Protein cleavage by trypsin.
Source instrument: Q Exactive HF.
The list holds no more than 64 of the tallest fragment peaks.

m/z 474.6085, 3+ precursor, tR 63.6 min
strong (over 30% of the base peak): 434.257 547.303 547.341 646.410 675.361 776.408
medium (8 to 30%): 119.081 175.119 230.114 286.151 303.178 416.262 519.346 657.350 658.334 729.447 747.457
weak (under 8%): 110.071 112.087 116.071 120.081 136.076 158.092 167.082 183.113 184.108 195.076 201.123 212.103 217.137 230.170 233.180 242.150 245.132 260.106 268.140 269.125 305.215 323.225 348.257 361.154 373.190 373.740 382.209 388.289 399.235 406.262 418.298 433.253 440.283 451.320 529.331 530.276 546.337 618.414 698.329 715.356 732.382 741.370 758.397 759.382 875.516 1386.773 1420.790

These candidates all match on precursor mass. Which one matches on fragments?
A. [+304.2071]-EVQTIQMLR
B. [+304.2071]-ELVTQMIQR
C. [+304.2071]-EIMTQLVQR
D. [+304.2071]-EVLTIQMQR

Choice B, [+304.2071]-ELVTQMIQR. b and y ions matched: 4 for A, 11 for B, 4 for C and 7 for D.

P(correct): 0.99
Marked peaks: 175.119: y1, 303.178: y2, 416.262: y3, 547.303: y4, 675.361: y5, 776.408: y6, 434.257: b1, 547.341: b2, 646.410: b3, 747.457: b4, 875.516: b5, 158.092: y1-NH3, 286.151: y2-NH3, 399.235: y3-NH3, 530.276: y4-NH3, 658.334: y5-NH3, 758.397: y6-H2O, 759.382: y6-NH3, 529.331: b2-H2O, 729.447: b4-H2O, 406.262: a1, 519.346: a2, 618.414: a3, 183.113: internal-VT-H2O, 201.123: internal-VT, 212.103: internal-TQ-H2O, 217.137: internal-MI-CO, 230.114: internal-TQ, 242.150: internal-IQ, 245.132: internal-MI, 260.106: internal-QM, 361.154: internal-TQM, 373.190: internal-QMI, 112.087: imm. R-NH3, 305.215: whole tag